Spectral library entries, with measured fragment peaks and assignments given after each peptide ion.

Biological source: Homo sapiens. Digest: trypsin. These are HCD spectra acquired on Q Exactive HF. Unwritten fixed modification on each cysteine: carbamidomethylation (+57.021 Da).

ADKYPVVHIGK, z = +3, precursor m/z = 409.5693
	120.081 [999]
	175.119 [681]
	129.102 [652] "y1-H2O"
	173.129 [412]
	147.113 [397] "y1"
	136.076 [336] "Y immonium"
	405.209 [318]
	706.360 [214]
	130.087 [204] "y1-NH3"
	201.124 [186]
	559.318 [181]
	375.240 [151] "y7 2+"
	717.292 [147]
	533.239 [146]
	197.129 [142]
	392.192 [129]
	214.101 [127]
	212.881 [126]
	207.113 [125]
	454.278 [125] "y4"
	226.119 [123]
	234.124 [123]
	272.172 [117]
	256.202 [115]
	235.109 [106]
	294.182 [106]
	749.467 [105] "y7"
	553.346 [105] "y5"
	587.384 [102]
	880.397 [101]
	227.102 [100]
	322.187 [95]
	126.092 [95]
	317.218 [92] "y3"
	500.282 [92]
	251.150 [88]
	488.281 [84]
	274.187 [84]
	534.255 [83]
	478.228 [81] "b4"
	187.144 [80]
	158.092 [80]
	242.095 [78]
	619.323 [77]
	304.161 [76]
	278.153 [76]
	440.703 [74]
	169.133 [73]
	387.272 [73]
	185.165 [73]
	703.398 [72]
	518.294 [71]
	244.129 [71]
	204.135 [70] "y2"
	494.240 [68]
	215.138 [68]
	646.334 [67]
	227.641 [66] "y4 2+"
	604.351 [66]
	237.133 [63]
	223.155 [63]
	303.984 [62]
	143.117 [61]
	652.416 [61] "y6"
Est. probability: 99%

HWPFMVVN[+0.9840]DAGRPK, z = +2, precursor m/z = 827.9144
	324.145 [999] "b2"
	1331.678 [875] "y12"
	296.150 [734] "a2"
	1056.564 [254]
	942.474 [239]
	871.440 [237]
	401.203 [218]
	1055.562 [195]
	621.294 [193]
	1155.630 [189]
	500.272 [168]
	528.329 [149] "y5"
	643.351 [145] "y6"
	734.380 [129]
	759.387 [123] "y13 2+"
	303.963 [121]
	1154.643 [116]
	668.348 [99]
	129.102 [98] "y1-H2O"
	254.149 [83]
	159.092 [78] "W immonium"
	758.380 [77] "y7"
	727.897 [67]
	666.345 [66] "y12 2+"
	302.136 [64]
	482.263 [61]
	1254.708 [61]
	818.943 [58]
	599.342 [56]
	1314.669 [54] "y12-NH3"
	956.521 [54] "y9"
	1203.597 [52]
	1105.648 [52]
	857.450 [50] "y8"
	1234.632 [50] "y11"
	165.077 [50]
	819.421 [49]
	578.322 [45]
	1088.535 [45]
	892.491 [44]
	383.194 [43]
	1253.703 [40]
	201.124 [40]
	778.430 [40]
	300.156 [40]
	1087.560 [39] "y10"
	279.125 [39]
	183.113 [39]
	568.348 [38]
	175.119 [38]
	373.210 [38]
	564.281 [38]
	195.089 [36]
	136.076 [35]
	201.088 [35]
	727.387 [35]
	436.224 [35]
	1313.669 [34] "y12-H2O"
	376.167 [34] "int. PFM"
	613.359 [33]
	1383.728 [33]
	627.853 [33]
	1034.613 [33]
	639.384 [33]
Est. probability: 99%

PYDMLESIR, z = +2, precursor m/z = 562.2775
	863.430 [999] "y7"
	233.128 [754] "a2"
	1026.493 [725] "y8"
	748.403 [433] "y6"
	376.150 [415] "b3"
	678.395 [352]
	120.081 [301]
	217.135 [282] "int. ML-CO"
	244.165 [265]
	825.461 [255]
	175.119 [245] "y1"
	617.363 [227] "y5"
	504.277 [194] "y4"
	136.076 [176] "Y immonium"
	461.760 [173]
	261.123 [153] "b2"
	129.102 [139]
	375.236 [134] "y3"
	515.283 [119]
	245.131 [119] "int. ML"
	633.363 [117]
	215.139 [108]
	508.286 [105]
	922.515 [100]
	171.113 [82]
	257.124 [81]
	742.410 [81]
	303.946 [75]
	147.113 [72]
	201.124 [69] "int. SI"
	444.246 [68]
	600.320 [66]
	734.392 [65]
	628.362 [64]
	501.249 [59]
	356.195 [58]
	242.149 [57]
	355.198 [57]
	303.991 [57]
	881.461 [55]
	1009.501 [55]
	229.118 [54]
	620.295 [52]
	197.128 [52]
	828.426 [50]
	228.134 [49]
	505.274 [44]
	130.086 [42]
	185.165 [42]
	507.191 [42] "b4"
	226.155 [42]
	970.515 [40]
	199.180 [40]
	233.164 [39]
	340.188 [39]
	360.159 [38] "int. DML"
	159.092 [38]
	213.160 [37]
	487.247 [37] "y4-NH3"
	200.140 [37]
	175.071 [36]
	288.203 [36] "y2"
	129.066 [35]
	583.293 [34]
Est. probability: 99%

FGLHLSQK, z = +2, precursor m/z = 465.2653
	460.234 [999]
	120.081 [843] "F immonium"
	136.076 [575]
	129.102 [569] "y1-H2O"
	687.362 [488]
	571.356 [428]
	612.346 [395] "y5"
	458.272 [393]
	244.108 [388]
	147.113 [379] "y1"
	306.677 [354] "y5 2+"
	223.108 [331]
	362.203 [320] "y3"
	247.075 [319]
	391.730 [300] "y7 2+"
	219.080 [296]
	684.442 [289]
	475.288 [275] "y4"
	251.103 [274]
	130.086 [262] "y1-NH3"
	362.027 [255]
	216.114 [229]
	782.453 [228] "y7"
	175.119 [222]
	251.149 [207]
	205.097 [206] "b2"
	358.150 [181]
	699.462 [181]
	455.242 [172] "b4"
	432.087 [165]
	132.081 [164]
	573.320 [157]
	171.076 [152]
	308.171 [152] "int. GLH"
	457.215 [150]
	359.203 [143]
	332.162 [141]
	230.113 [141]
	187.088 [137] "b2-H2O"
	427.246 [137] "a4"
	363.221 [130] "y6 2+"
	568.324 [127] "b5"
	361.027 [119]
	360.160 [118]
	670.338 [117]
	302.133 [115]
	199.180 [101]
	344.015 [100]
	258.144 [99] "y2-NH3"
	586.379 [97]
	255.145 [95]
	200.139 [94]
	585.375 [94]
	725.432 [93] "y6"
	185.165 [93]
	212.879 [90]
	223.155 [90]
	201.124 [90]
	540.334 [86]
	177.102 [85] "a2"
	421.259 [85] "int. GLHL"
	783.436 [83]
	187.108 [81]
	556.315 [80]
Est. probability: 99%

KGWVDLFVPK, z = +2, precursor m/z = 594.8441
	136.076 [999]
	244.165 [869] "y2"
	249.160 [519]
	129.102 [420] "y1-H2O"
	120.081 [352] "F immonium"
	945.520 [269] "b8"
	147.113 [250] "y1"
	720.440 [207]
	186.087 [202]
	846.450 [180] "b7"
	284.171 [173]
	158.092 [160]
	226.155 [159] "y2-H2O"
	213.087 [154]
	569.302 [143]
	266.161 [130]
	171.112 [121]
	175.119 [114]
	890.536 [109]
	277.153 [107]
	819.511 [104]
	459.153 [100]
	303.945 [97]
	251.150 [95]
	159.092 [89] "W immonium"
	1060.582 [86] "y9"
	1019.588 [85]
	130.086 [83] "y1-NH3"
	303.991 [83]
	943.501 [83]
	143.118 [80]
	586.306 [78]
	649.400 [78]
	699.382 [77] "b6"
	827.417 [75]
	663.360 [74]
	475.252 [73] "int. VDLF"
	183.150 [73]
	920.532 [71]
	355.070 [70]
	237.134 [68]
	826.414 [62]
	211.144 [62]
	257.124 [62]
	300.155 [61]
	240.097 [60]
	454.276 [59]
	949.503 [58]
	762.435 [56]
	169.060 [56]
	246.181 [55]
	156.077 [55]
	635.361 [54]
	917.524 [54] "a8"
	141.066 [54]
	383.240 [53]
	550.269 [53]
	496.291 [52]
	816.456 [52]
	261.159 [50]
	939.495 [50]
	166.061 [50]
	371.193 [49]
	317.113 [49]
Est. probability: 99%